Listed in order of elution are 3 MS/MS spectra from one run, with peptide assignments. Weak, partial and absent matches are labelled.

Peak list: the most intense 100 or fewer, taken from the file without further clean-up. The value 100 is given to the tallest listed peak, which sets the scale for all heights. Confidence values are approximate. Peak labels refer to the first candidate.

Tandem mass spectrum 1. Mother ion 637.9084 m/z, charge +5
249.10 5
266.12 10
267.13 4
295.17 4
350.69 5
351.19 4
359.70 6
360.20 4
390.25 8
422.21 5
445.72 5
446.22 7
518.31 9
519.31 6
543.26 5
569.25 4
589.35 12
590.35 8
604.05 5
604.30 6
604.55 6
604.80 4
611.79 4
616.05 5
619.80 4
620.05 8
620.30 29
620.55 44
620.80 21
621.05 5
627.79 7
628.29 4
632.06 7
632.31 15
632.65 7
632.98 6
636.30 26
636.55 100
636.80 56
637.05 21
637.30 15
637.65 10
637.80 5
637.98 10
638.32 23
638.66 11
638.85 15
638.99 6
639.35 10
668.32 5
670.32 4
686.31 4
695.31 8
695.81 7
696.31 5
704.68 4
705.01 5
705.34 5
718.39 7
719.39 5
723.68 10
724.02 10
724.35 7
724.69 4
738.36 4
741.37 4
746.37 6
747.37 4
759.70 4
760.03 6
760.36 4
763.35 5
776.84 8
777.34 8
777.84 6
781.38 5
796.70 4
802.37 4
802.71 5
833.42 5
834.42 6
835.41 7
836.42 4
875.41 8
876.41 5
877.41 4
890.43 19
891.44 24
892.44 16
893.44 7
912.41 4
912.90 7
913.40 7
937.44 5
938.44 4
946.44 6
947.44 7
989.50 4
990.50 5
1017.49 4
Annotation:
* 947.44 = y9
* 723.68 = y21 3+
* 746.37 = b8
* 875.41 = b9
* 946.44 = b10
* 1017.49 = b11
* 724.02 = y21 3+ iso1
* 724.35 = y21 3+ iso2
* 724.69 = y21 3+ iso3
* 747.37 = b8 iso1
* 876.41 = b9 iso1
* 877.41 = b9 iso2
Sequence: KGEGTTTAEAAPATGSK(cam)PDEPGKAGETPSEEK (prob. 0.35)

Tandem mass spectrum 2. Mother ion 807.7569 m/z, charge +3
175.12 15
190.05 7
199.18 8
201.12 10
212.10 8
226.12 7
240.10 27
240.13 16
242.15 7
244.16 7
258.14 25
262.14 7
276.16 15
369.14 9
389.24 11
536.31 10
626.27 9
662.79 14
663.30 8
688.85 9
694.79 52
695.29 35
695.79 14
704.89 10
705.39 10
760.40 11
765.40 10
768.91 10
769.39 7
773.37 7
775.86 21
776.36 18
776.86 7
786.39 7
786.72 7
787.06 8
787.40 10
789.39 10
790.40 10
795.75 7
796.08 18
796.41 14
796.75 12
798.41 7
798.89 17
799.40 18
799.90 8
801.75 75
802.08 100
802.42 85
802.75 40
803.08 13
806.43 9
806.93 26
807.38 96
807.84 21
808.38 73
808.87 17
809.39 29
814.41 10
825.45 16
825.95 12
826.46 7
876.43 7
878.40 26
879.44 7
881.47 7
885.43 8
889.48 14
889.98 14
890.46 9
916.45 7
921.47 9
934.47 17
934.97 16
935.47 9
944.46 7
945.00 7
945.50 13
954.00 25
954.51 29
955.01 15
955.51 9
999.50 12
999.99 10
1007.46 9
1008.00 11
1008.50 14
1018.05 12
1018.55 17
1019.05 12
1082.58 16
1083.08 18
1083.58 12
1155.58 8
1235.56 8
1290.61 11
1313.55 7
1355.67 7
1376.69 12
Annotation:
* 175.12 = y1
* 890.46 = y7
* 258.14 = b5 2+
* 945.50 = b9
* 765.40 = b14 2+
* 826.46 = y7-CH4SO
* 955.51 = y8-CH4SO
* 944.46 = y16-NH3 2+
* 814.41 = b8-H2O
* 879.44 = b16-H2O 2+
Sequence: KASLDTSELERAVEVM(ox)C(cam)IVPR via the M+2 peak (prob. 0.40)

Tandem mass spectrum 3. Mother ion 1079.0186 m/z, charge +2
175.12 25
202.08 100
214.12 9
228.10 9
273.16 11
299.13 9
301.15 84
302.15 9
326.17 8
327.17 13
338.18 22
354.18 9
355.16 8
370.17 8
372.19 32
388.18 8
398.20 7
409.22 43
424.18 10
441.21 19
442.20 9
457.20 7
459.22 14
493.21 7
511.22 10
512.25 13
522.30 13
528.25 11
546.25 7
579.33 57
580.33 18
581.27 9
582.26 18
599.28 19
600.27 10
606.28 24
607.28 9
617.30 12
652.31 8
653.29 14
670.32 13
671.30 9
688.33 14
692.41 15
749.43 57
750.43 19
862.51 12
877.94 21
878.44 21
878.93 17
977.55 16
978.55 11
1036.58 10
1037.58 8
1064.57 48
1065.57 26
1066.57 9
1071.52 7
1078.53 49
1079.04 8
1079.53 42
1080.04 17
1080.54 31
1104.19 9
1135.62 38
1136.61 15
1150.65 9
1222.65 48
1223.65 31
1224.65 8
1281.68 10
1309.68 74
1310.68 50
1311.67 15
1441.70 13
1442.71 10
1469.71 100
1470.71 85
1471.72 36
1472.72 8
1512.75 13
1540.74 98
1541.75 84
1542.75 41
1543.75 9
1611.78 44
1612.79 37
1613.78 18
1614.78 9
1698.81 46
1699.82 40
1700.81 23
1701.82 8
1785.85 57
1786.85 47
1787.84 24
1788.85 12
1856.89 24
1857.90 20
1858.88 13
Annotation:
* 175.12 = y1
* 338.18 = y2
* 409.22 = y3
* 522.30 = y4
* 579.33 = y5
* 692.41 = y6
* 749.43 = y7
* 862.51 = y8
* 977.55 = y9
* 1064.57 = y10
* 1135.62 = y11
* 1222.65 = y12
* 1309.68 = y13
* 1469.71 = y14
* 1540.74 = y15
* 1611.78 = y16
* 1698.81 = y17
* 1785.85 = y18
* 1856.89 = y19
* 202.08 = b2
* 301.15 = b3
* 372.19 = b4
* 459.22 = b5
* 546.25 = b6
* 617.30 = b7
* 688.33 = b8
* 354.18 = b4-H2O
* 355.16 = b4-NH3
* 441.21 = b5-H2O
* 528.25 = b6-H2O
* 599.28 = b7-H2O
* 600.27 = b7-NH3
* 670.32 = b8-H2O
* 671.30 = b8-NH3
* 273.16 = a3
* 214.12 = int. NV
* 302.15 = b3 iso1
* 580.33 = y5 iso1
* 750.43 = y7 iso1
* 978.55 = y9 iso1
* 1065.57 = y10 iso1
* 1066.57 = y10 iso2
* 1136.61 = y11 iso1
* 1223.65 = y12 iso1
* 1224.65 = y12 iso2
* 1310.68 = y13 iso1
* 1470.71 = y14 iso1
* 1471.72 = y14 iso2
* 1472.72 = y14 iso3
* 1541.75 = y15 iso1
* 1542.75 = y15 iso2
* 1543.75 = y15 iso3
* 1612.79 = y16 iso1
* 1613.78 = y16 iso2
* 1614.78 = y16 iso3
* 1699.82 = y17 iso1
* 1700.81 = y17 iso2
* 1701.82 = y17 iso3
* 1786.85 = y18 iso1
* 1787.84 = y18 iso2
* 1788.85 = y18 iso3
* 1857.90 = y19 iso1
Sequence: SNVASSAAC(cam)SSASS(fo)LGLGLAYR (prob. 0.75) / SNVASSAAC(cam)SSAS(fo)SLGLGLAYR (prob. 0.10)
Too few site-determining ions to place the modification firmly.
Taxon: Homo sapiens

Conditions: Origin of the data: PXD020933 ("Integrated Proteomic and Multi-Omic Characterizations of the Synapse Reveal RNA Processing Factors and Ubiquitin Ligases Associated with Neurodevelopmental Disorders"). Species in the dataset: Homo sapiens and Mus musculus. Recorded for this sample: strain: hiPSC-derived induced neurons; material: induced neurons; time: 3 weeks; extract: postsynaptic density fraction. Peptides were produced with trypsin as the protease. Precursors were fragmented using HCD; instrument: Q Exactive.